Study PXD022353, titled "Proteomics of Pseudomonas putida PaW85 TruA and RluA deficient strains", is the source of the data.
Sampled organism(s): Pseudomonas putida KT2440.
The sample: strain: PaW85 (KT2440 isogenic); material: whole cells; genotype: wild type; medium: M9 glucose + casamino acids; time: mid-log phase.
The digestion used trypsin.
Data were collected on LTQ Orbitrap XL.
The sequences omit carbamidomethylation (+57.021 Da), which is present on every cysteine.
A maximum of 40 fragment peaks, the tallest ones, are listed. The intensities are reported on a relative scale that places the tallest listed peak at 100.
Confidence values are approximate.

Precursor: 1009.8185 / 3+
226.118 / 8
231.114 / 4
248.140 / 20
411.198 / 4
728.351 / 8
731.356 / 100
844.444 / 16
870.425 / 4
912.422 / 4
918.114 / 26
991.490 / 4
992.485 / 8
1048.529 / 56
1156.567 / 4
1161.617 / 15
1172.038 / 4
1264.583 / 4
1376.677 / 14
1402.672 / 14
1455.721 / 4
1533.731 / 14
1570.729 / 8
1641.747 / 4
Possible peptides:
- QFPQGQMLNTLQAN(deam)GELNATHIDQMAR	90%
Mods: deamidation on N14
Calculated mass: 3026.4338 Da
Error: -0.1 ppm
Intensity explained: 31%
Precursor neutral mass: 3026.434 Da
Stretches of unproven order: Q1-F2, P3-N9, T10-Q12, G15-L17, N18-T20, H21-R27
Marked peaks:
ion	m/z
y(7)	870.43
y(10)	1156.57
y(13)	1455.72
y(13)++	728.35
y(14)	1570.73
y(15)	1641.75
y(18)++	992.49
y(25)++	1376.68
y(25)+++	918.11
b(8)-H2O	912.42
a(2)	248.14
PQGQ internal	411.20